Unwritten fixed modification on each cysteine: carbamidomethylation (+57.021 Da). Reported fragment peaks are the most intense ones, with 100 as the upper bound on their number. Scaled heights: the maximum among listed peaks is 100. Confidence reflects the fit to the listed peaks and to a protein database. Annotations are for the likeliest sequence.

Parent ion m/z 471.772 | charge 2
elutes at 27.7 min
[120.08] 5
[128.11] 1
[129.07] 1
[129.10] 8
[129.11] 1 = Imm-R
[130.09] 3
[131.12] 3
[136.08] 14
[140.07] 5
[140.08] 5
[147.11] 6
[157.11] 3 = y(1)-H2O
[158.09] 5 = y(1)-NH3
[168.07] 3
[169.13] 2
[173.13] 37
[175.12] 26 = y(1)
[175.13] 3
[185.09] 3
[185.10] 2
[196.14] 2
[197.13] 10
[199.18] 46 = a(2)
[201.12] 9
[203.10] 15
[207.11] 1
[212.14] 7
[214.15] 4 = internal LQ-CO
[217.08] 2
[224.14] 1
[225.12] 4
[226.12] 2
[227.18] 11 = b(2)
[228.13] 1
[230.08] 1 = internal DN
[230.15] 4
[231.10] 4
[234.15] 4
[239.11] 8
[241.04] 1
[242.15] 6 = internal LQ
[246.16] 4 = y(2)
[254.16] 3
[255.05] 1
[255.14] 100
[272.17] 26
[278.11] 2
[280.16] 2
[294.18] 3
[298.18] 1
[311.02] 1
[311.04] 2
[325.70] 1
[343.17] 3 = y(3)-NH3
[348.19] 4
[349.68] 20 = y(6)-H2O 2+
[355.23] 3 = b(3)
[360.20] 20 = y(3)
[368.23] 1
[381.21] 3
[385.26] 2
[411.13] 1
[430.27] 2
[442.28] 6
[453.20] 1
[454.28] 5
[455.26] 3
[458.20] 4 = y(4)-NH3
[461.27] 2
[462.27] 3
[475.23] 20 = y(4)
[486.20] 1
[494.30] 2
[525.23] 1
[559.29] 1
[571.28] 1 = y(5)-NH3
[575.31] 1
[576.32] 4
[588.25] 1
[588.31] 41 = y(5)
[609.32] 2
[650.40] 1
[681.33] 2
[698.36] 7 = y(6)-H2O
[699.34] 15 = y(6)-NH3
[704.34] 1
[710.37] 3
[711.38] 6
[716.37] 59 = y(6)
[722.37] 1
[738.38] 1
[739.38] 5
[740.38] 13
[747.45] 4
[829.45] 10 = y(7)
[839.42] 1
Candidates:
1) LLQIDNAR | 50%
2) ILQIDNAR | 50%
Neutral mass: 941.529 Da

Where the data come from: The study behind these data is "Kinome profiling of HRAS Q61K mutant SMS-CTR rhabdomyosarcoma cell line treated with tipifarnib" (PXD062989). Source organism: Homo sapiens. Recorded for this sample: strain: SMS-CTR; material: rhabdomyosarcoma cell line; genotype: HRAS Q61K mutant; extract: multiplexed kinase inhibitor bead enrichment. Proteins were subjected to digestion with trypsin. Acquisition details: instrument Q Exactive HF, fragmentation HCD.